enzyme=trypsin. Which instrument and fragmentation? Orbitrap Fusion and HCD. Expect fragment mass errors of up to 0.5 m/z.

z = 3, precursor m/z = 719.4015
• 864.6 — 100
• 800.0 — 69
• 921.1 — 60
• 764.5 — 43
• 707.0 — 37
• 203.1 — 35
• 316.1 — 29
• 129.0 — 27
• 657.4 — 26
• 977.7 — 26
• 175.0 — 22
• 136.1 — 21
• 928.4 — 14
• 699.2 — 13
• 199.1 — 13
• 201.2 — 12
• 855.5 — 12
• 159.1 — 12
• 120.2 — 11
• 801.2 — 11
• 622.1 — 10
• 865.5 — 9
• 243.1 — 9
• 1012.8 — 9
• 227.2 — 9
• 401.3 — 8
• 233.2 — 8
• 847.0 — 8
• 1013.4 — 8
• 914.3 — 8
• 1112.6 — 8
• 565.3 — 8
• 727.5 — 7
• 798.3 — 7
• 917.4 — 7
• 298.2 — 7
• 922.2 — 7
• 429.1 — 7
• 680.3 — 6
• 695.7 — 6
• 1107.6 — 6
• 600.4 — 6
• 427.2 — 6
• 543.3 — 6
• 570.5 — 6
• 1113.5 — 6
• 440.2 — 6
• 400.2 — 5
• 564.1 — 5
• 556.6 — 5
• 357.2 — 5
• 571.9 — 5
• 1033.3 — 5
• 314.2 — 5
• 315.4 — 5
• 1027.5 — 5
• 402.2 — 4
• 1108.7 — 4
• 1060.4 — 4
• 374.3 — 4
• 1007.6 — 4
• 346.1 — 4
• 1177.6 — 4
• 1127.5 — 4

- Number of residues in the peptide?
  Number of residues: 19.

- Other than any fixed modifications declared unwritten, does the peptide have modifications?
  The answer is no.

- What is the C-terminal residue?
  Residue: arginine (R).

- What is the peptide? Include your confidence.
  MALLEADVALPVVREFINR (0.99)

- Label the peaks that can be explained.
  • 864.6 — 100 y15(2+)
• 800.0 — 69 y14(2+)
• 921.1 — 60 y16(2+)
• 764.5 — 43 y13(2+)
• 707.0 — 37 y12(2+)
• 203.1 — 35 b2
• 316.1 — 29 b3
• 129.0 — 27 ?
• 657.4 — 26 y11(2+)
• 977.7 — 26 y17(2+)
• 175.0 — 22 y1 or a2
• 136.1 — 21 ?
• 928.4 — 14 ?
• 699.2 — 13 ?
• 199.1 — 13 ?
• 201.2 — 12 ?
• 855.5 — 12 y15-H2O(2+)
• 159.1 — 12 ?
• 120.2 — 11 imm F
• 801.2 — 11 ?
• 622.1 — 10 y10(2+)
• 865.5 — 9 ?
• 243.1 — 9 ?
• 1012.8 — 9 ?
• 227.2 — 9 ?
• 401.3 — 8 ?
• 233.2 — 8 ?
• 847.0 — 8 ?
• 1013.4 — 8 ?
• 914.3 — 8 b9
• 1112.6 — 8 y9-NH3
• 565.3 — 8 y9(2+)
• 727.5 — 7 ?
• 798.3 — 7 ?
• 917.4 — 7 ?
• 298.2 — 7 b3-H2O
• 922.2 — 7 ?
• 429.1 — 7 b4
• 680.3 — 6 ?
• 695.7 — 6 ?
• 1107.6 — 6 ?
• 600.4 — 6 ?
• 427.2 — 6 ?
• 543.3 — 6 ?
• 570.5 — 6 ?
• 1113.5 — 6 y9-NH3 M+1
• 440.2 — 6 ?
• 400.2 — 5 ?
• 564.1 — 5 ?
• 556.6 — 5 ?
• 357.2 — 5 ?
• 571.9 — 5 ?
• 1033.3 — 5 ?
• 314.2 — 5 ?
• 315.4 — 5 ?
• 1027.5 — 5 b10
• 402.2 — 4 ?
• 1108.7 — 4 ?
• 1060.4 — 4 ?
• 374.3 — 4 ?
• 1007.6 — 4 ?
• 346.1 — 4 ?
• 1177.6 — 4 ?
• 1127.5 — 4 ?

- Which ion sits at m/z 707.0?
  m/z 707.0 is due to y12(2+), that is, the last 12 residues (VALPVVREFINR), charge 2+.

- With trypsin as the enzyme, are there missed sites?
  The number of missed sites is 1: after R14.

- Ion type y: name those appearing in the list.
  y9, y10, y11, y12, y13, y14, y15, y16 and y17.

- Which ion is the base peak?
  m/z 864.6 = y15(2+); the last 15 residues (EADVALPVVREFINR), charge 2+.